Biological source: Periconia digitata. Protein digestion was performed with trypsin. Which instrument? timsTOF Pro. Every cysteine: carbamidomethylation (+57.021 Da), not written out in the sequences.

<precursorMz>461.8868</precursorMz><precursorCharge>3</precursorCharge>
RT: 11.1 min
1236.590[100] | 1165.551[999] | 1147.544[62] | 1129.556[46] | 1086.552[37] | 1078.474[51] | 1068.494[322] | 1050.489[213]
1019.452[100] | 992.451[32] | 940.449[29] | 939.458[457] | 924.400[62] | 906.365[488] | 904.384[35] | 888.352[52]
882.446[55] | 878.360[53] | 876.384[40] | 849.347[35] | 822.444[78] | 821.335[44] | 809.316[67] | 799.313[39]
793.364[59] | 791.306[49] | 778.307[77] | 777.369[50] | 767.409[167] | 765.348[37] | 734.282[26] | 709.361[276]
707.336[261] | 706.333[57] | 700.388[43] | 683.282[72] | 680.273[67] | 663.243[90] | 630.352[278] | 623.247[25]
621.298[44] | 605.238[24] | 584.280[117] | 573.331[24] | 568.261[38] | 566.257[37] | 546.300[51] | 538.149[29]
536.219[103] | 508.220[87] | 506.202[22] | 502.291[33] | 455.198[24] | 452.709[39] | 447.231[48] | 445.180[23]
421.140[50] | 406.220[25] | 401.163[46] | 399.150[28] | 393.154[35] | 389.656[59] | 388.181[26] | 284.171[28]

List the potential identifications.
FAPEGDHGANAGLK
Confidence: 0.99

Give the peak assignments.
399.15 PEGD internal, 502.29 y5, 573.33 y6, 630.35 y7, 767.41 y8, 939.46 y10, 1050.49 y11-H2O, 1068.49 y11, 1147.54 y12-H2O, 1165.55 y12, 1236.59 y13

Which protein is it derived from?
Peroxidase (PDIGIT_LOCUS11317, A0A9W4ULI4), residues 155 to 168.